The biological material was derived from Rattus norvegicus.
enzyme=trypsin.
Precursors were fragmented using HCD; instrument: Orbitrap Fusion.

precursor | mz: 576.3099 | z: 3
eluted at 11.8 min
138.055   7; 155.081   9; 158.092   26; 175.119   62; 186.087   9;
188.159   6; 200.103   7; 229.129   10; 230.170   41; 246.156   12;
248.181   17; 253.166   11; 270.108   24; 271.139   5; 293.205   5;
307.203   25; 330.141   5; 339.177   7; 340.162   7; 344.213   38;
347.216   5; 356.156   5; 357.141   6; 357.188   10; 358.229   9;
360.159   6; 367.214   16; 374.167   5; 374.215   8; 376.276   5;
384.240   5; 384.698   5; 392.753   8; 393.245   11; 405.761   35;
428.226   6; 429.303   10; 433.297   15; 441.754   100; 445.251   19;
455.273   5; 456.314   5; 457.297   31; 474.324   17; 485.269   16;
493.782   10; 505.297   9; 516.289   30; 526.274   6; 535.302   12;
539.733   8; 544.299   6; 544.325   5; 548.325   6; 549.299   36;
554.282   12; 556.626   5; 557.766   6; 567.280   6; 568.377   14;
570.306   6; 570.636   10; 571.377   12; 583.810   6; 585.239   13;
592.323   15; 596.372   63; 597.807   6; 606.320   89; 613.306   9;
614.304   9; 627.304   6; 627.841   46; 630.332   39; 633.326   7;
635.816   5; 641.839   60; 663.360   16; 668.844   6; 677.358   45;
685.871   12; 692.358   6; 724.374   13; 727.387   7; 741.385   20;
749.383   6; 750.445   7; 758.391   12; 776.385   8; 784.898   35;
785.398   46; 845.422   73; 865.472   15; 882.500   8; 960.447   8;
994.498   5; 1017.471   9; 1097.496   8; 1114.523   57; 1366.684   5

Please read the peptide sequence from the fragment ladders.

Precursor m/z 576.3099, charge 3+, neutral mass 1725.908 Da.

The y ions, taken from the C-terminus, build up from water plus a proton (19.018):
y1 175.119: +156.101 = R
y2 246.156: +71.037 = A
y3 374.215: +128.059 = Q
y4 445.251: +71.036 = A
y5 516.289: +71.038 = A
y6 630.332: +114.043 = N
y7 758.391: +128.059 = Q
y8 845.422: +87.031 = S
y9 960.447: +115.025 = D
y10 1017.471: +57.024 = G
y11 1114.523: +97.052 = P
Remaining mass between the last y ion and MH+: 612.39 = an unread stretch

In the b series, reading runs from the N-terminus and begins at a proton (1.007):
b1 344.213: +343.206 = N with the terminal +229.16
b2 457.297: +113.084 = L/I
b 882.500: +425.203 = an unread stretch

Joining the ladders at b 457.297 and y 1114.523: 156.10 = R

Spectrum assigned to (tmt)-NLRPGDSQNAAQAR (calc. 1725.907 Da). The masses do not tell L from I, so that choice is not read from the ladders.

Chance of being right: 0.99
Marked peaks: 441.754 -> b6^2, 606.320 -> b9^2, 845.422 -> y8, 596.372 -> b3-17, 175.119 -> y1, 641.839 -> b10^2, 1114.523 -> y11, 677.358 -> b11^2, 230.170 -> intact tag, 630.332 -> y6, 344.213 -> b1, 549.299 -> b8^2, 457.297 -> b2, 516.289 -> y5, 158.092 -> y1-17, 307.203 -> b3^2, 270.108 -> PGD internal, 741.385 -> b12^2, 445.251 -> y4, 485.269 -> b7^2, 865.472 -> b6-17, 246.156 -> y2, 758.391 -> y7, 429.303 -> a2, 229.129 -> y2-17, 357.188 -> y3-17, 570.636 -> p-17^3, 155.081 -> PG internal, 613.306 -> y6-17, 1017.471 -> y10, 186.087 -> NA internal, 882.500 -> b6, 374.215 -> y3, 1097.496 -> y11-17, 960.447 -> y9, 200.103 -> AQ internal, 633.326 -> b10-17^2, 750.445 -> b5-17, 557.766 -> y11^2, 692.358 -> y13^2, 428.226 -> y4-17, 668.844 -> b11-17^2, 627.304 -> y12-17^2, 570.306 -> p-18^3, 597.807 -> b9-17^2, 357.141 -> PGDS internal, 347.216 -> b4-17^2, 384.240 -> b5^2, 330.141 -> SQN internal, 635.816 -> y12^2, 271.139 -> AAQ internal, 1366.684 -> y13-17